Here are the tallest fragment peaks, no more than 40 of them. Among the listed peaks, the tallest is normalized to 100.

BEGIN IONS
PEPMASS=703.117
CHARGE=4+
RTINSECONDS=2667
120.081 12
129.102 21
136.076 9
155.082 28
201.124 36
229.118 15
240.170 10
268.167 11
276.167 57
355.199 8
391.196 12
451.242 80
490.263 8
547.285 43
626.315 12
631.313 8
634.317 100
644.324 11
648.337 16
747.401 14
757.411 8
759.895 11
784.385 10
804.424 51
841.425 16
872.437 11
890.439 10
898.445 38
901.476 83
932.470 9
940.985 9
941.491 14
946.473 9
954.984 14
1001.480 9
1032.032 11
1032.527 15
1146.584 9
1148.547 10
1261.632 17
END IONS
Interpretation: DITGKELDEFLKEYNIPGISGVDTR
Confidence in the match: 99%
Theoretical neutral mass: 2808.4182 Da | Bond coverage: 18 of 24 | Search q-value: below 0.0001 | Protein: Carbamoyl phosphate synthase small chain (carA, Q6LWW5) | Residues: 82-106 | Taxon: Methanococcus maripaludis | Measured neutral mass: 2808.439 Da | Order not shown by the fragments: D1-I2, T3-E6, K12-E13, T24-R25
Fragment ions: y2+ (276.167), y3+ (391.196), y4+ (490.263), y5+ (547.285), y6+ (634.317), y7+ (747.401), y8+ (804.424), y9+ (901.476), y9++ (451.242), b2+ (229.118), b6+ (644.324), b7+ (757.411), b8+ (872.437), b9+ (1001.480), b10+ (1148.547), b11+ (1261.632), b13++ (759.895), b14++ (841.425), b15++ (898.445), b16++ (954.984), b18++ (1032.032), b6-H2O+ (626.315), b16-NH3++ (946.473), a2+ (201.124), internal PG (155.082), internal IPG (268.167), internal PGIS (355.199), imm F (120.081), imm Y (136.076), b18++ 13C (1032.527)

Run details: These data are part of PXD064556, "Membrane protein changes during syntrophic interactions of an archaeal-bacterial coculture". The study's record names Nitratidesulfovibrio vulgaris str. Hildenborough and Methanococcus maripaludis S2. Sample details: treatment: monoculture; material: whole cells; medium: CCMA medium, anaerobic, 37 °C; time: stationary phase. Digestion of the proteins employed trypsin. Spectra were recorded on Orbitrap Exploris 480 using HCD fragmentation.